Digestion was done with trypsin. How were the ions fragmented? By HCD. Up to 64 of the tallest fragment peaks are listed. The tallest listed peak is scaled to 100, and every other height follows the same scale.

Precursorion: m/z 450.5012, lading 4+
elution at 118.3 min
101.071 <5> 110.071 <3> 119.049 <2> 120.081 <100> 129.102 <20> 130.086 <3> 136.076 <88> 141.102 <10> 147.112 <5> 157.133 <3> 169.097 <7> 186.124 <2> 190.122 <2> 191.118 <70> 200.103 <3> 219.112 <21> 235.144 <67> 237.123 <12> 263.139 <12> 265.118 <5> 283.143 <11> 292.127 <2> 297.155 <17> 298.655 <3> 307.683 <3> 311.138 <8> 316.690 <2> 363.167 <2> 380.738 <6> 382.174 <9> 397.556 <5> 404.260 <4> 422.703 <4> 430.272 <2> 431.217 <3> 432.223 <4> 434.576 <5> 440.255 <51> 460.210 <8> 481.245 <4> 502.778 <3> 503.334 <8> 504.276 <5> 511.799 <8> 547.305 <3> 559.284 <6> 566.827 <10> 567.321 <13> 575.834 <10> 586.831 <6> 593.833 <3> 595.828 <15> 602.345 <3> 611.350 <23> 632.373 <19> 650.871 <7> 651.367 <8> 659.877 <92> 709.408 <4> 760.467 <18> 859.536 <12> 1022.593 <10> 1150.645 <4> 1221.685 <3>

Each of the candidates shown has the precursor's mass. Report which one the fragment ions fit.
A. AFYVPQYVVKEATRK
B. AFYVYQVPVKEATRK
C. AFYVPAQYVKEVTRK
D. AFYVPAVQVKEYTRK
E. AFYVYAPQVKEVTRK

Answer: C

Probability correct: 99%
Interpreted peaks:
- 147.112: y1
- 404.260: y3
- 503.334: y4
- 632.373: y5
- 316.690: y5++
- 760.467: y6
- 380.738: y6++
- 859.536: y7
- 430.272: y7++
- 1022.593: y8
- 511.799: y8++
- 1150.645: y9
- 575.834: y9++
- 1221.685: y10
- 611.350: y10++
- 659.877: y11++
- 440.255: y11+++
- 709.408: y12++
- 219.112: b2
- 382.174: b3
- 481.245: b4
- 129.102: y1-H2O
- 130.086: y1-NH3
- 307.683: y5-H2O++
- 566.827: y9-H2O++
- 567.321: y9-NH3++
- 602.345: y10-H2O++
- 650.871: y11-H2O++
- 651.367: y11-NH3++
- 191.118: a2
- 141.102: int PA-CO
- 169.097: int PA
- 200.103: int AQ
- 235.144: int YV-CO
- 263.139: int YV
- 283.143: int FY-CO
- 292.127: int QY
- 297.155: int PAQ
- 311.138: int FY
- 363.167: int AQY
- 559.284: int PAQYV
- 101.071: imm(Q)
- 120.081: imm(F)
- 136.076: imm(Y)